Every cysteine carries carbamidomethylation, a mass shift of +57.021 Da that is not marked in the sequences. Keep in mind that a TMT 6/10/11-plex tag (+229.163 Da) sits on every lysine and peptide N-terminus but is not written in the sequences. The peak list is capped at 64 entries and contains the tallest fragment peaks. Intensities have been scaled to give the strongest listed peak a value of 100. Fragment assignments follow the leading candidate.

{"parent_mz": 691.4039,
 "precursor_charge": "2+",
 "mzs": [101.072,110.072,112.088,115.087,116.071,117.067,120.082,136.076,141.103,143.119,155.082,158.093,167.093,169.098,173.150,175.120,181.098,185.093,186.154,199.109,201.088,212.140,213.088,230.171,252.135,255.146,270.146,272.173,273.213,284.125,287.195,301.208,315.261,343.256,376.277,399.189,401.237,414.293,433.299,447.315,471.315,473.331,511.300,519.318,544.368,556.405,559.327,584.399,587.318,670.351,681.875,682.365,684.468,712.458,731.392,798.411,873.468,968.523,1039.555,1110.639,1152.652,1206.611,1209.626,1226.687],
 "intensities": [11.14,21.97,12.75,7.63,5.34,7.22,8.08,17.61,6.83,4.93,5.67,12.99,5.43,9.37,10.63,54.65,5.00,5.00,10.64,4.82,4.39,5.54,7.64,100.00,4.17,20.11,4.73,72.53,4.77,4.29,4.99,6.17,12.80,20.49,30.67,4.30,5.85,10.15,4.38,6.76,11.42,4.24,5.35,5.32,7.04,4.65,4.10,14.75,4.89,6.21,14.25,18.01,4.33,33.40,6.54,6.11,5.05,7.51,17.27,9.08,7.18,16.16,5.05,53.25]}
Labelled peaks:
175.120  y1
272.173  y2
670.351  y6
798.411  y7
968.523  y9
1039.555  y10
343.256  b1
414.293  b2
471.315  b3
584.399  b4
712.458  b5
1110.639  b9
158.093  y1-NH3
255.146  y2-NH3
315.261  a1
556.405  a4
684.468  a5
252.135  int(PTA-H2O)
270.146  int(PTA)
399.189  int(PTAE)
101.072  immonium Q
112.088  immonium R-NH3
230.171  cleaved tag
Plausible peptides:
1) LAGLQPTAEPR | secure
Mods: only the fixed ones | Theoretical neutral mass: 1380.7928 Da | Share of listed intensity explained: 55% | Bonds covered: 7 of 10 | Species: Cupriavidus necator | Residues whose order the peaks leave open: P6-E9

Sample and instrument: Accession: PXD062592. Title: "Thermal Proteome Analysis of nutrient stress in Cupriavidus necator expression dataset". The sample was obtained from Cupriavidus necator H16. Conditions of this sample: strain: H16; material: cells. Enzyme: trypsin. Instrument = Q Exactive. Processing: isotope clusters collapsed and converted to charge 1; other peaks left as measured.